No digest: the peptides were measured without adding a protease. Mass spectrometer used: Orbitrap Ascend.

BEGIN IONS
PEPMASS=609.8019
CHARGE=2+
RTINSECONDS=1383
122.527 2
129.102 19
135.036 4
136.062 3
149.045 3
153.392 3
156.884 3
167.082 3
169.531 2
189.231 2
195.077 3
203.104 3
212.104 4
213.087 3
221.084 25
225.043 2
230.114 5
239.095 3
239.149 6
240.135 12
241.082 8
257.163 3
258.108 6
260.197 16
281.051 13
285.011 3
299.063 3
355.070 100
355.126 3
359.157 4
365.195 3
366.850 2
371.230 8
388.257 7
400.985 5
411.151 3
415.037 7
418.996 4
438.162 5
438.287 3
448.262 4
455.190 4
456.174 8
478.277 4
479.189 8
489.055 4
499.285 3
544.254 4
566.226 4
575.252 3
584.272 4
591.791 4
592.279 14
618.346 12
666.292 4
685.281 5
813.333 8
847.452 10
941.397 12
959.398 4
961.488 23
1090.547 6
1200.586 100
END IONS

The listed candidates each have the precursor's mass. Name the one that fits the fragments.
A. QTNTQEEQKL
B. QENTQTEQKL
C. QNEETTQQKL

Candidate B, QENTQTEQKL. b and y ions that find a matching peak: 6 for A, 9 for B and 6 for C.

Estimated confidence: firm
Identified fragments: 230.114 -> a2+; 241.082 -> b2-NH3+; 258.108 -> b2+; 260.197 -> y2+; 355.126 -> b3-NH3+; 359.157 -> int. QTE; 365.195 -> y6-NH3++; 371.230 -> y3-NH3+; 388.257 -> y3+; 455.190 -> b4-H2O+; 456.174 -> b4-NH3+; 499.285 -> y4-H2O+; 544.254 -> b9++; 618.346 -> y5+; 685.281 -> b6-NH3+; 813.333 -> b7-H2O+; 847.452 -> y7+; 941.397 -> b8-H2O+; 959.398 -> b8+; 961.488 -> y8+; 1090.547 -> y9+